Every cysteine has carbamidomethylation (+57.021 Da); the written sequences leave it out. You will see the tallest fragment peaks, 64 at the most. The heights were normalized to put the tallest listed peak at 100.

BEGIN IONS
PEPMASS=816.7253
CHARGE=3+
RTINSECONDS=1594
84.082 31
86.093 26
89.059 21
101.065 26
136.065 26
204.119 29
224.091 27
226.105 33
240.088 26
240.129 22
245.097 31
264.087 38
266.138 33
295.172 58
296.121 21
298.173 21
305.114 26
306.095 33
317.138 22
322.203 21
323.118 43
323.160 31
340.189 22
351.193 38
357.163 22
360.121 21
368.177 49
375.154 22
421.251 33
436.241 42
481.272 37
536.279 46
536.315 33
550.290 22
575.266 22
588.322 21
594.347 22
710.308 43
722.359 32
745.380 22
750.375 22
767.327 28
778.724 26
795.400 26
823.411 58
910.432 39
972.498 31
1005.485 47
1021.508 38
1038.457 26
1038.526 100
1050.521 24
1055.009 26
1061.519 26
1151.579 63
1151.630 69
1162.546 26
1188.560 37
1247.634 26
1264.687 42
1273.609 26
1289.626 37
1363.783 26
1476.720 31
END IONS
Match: NPQVEQYLNSLTTHLCQAFGK, probability 0.90
Chemical formula: C107H166N30O34S | Theoretical neutral mass: 2447.1903 Da | Protein's organism: Helicobacter pylori | Measured neutral mass: 2447.154 Da | Residues whose order the peaks leave open: P2-Q3, E5-Y7, N9-L11, T13-H14, L15-C16, Q17-K21
Explained peaks:
* 823.41 = y7
* 1005.49 = y17^2+
* 972.50 = b8
* 1476.72 = y13
* 1055.01 = y18^2+
* 86.09 = Imm-L/I
* 795.40 = y14^2+
* 1061.52 = y9
* 778.72 = y20^3+
* 1162.55 = y10
* 550.29 = y5

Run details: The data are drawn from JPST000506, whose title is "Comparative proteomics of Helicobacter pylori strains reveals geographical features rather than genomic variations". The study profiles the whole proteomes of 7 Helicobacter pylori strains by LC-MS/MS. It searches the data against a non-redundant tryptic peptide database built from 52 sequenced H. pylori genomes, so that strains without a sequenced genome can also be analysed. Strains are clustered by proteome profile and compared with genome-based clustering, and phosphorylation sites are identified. The sample: organism: Helicobacter pylori. The proteins were cleaved with trypsin.